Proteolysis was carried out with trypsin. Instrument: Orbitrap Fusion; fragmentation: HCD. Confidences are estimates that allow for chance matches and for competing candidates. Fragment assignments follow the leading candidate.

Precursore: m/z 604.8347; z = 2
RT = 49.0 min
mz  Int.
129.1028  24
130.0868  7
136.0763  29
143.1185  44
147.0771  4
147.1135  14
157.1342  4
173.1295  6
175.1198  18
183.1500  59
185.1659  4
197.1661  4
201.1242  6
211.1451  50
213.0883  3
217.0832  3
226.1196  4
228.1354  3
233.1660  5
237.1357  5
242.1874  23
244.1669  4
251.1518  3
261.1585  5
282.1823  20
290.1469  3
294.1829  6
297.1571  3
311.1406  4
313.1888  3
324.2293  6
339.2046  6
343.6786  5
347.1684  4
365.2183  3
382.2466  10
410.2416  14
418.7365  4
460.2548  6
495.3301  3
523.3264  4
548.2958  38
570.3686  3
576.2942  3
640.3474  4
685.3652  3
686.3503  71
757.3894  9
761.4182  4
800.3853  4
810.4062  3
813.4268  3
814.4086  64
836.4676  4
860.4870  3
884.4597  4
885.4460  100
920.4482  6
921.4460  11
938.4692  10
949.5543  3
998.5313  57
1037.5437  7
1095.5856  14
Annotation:
* 175.12 = y1 +R
* 290.15 = y2 +N(+0.98)
* 347.17 = y3 +G
* 460.25 = y4 +I
* 686.35 = y6 +PE
* 343.68 = y6++
* 757.39 = y7 +A
* 814.41 = y8 +G
* 885.45 = y9 +A
* 998.53 = y10 +L
* 1095.59 = y11 +P
* 548.30 = y11++
* 211.15 = b2 +IP
* 324.23 = b3 +L
* 523.33 = b6 +AGA
* 183.15 = a2
* 495.33 = a6
* 226.12 = internal GAP
* 282.18 = internal PLA
* 297.16 = internal AGAP
* 313.19 = internal LAGA
* 339.20 = internal PLAG
* 410.24 = internal PLAGA
Candidate sequences: {"IPLAGAPEIGN(+0.98)R": 0.99}
Formula: C53H89N15O17; Error: -1.0 ppm; Share of listed intensity explained: 65%; Backbone bonds with an ion: 10 of 11; Precursor neutral mass: 1207.655 Da; Residues whose order the peaks leave open: P7-E8